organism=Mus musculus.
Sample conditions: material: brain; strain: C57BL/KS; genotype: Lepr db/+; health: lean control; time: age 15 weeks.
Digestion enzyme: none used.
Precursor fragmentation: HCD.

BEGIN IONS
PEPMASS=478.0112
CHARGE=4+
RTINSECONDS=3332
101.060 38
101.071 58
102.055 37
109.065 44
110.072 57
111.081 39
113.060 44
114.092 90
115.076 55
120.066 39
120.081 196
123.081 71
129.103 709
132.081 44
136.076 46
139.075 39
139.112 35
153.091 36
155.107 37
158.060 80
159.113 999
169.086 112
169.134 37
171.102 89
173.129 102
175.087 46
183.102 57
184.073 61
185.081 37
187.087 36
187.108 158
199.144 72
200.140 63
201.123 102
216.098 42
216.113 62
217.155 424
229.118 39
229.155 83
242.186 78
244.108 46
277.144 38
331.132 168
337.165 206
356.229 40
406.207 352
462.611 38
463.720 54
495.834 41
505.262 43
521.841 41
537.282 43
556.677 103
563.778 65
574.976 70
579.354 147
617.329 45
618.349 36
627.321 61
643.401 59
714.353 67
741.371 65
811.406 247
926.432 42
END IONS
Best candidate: SVLKNLQSLDPSHRISD [99%]
Modified residues: none
Molecular formula: C81H137N25O28
Theoretical neutral mass: 1908.0065 Da
Explained intensity: 36%
Protein match: Cholecystokinin (Cck, P09240)
Position in protein: 78-94
Residues the ladder does not order: S1-V2, N5-Q7, S8-L9, H13-D17
Annotated peaks: immonium Q at 101.071, immonium H at 110.072, a2 at 159.113, b2 at 187.108, internal LKN at 356.229, y7^2 at 406.207, y8^2 at 463.720, y14^3 at 537.282, y10^2 at 563.778, y15^3 at 574.976, y5 at 627.321, y6 at 714.353, y13^2 at 741.371, y7 at 811.406, y8 at 926.432